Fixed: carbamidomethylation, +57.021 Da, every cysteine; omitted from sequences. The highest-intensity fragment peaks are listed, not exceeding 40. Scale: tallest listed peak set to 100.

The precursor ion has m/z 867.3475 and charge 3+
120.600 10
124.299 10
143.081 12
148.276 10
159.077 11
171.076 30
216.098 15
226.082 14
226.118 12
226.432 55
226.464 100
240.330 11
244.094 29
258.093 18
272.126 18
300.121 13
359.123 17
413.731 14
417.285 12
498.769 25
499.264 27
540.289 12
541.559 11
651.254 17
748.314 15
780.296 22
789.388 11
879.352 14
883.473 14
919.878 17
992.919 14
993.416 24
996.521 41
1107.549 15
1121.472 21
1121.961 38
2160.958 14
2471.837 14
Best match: NEDPCFGPCICKENVEGGDCSR [0.90]
Chemical formula: C102H158N32O40S4
Calculated mass: 2599.0196 Da
Precursor mass error: +0.4 ppm
Share of listed intensity explained: 24%
Bond coverage: 7 of 21
Source protein: Laminin subunit alpha-2 (LAMA2, P24043)
Organism: Homo sapiens
Order not fixed by the main ion series: N1-E2, P4-C5, F6-E13, G17-R22
Ion assignments:
  216.098 a2
  226.082 b2-H2O
  244.094 b2
  359.123 b3
  651.254 y6
  780.296 y7
  879.352 y8
  992.919 y17++
  993.416 y9
  1121.472 y19++

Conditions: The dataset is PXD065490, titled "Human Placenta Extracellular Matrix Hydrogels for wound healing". Organism(s): Homo sapiens. Experimental condition: material: decellularized placental extracellular matrix. Proteins were cut into peptides with trypsin. Run on Orbitrap Exploris 480.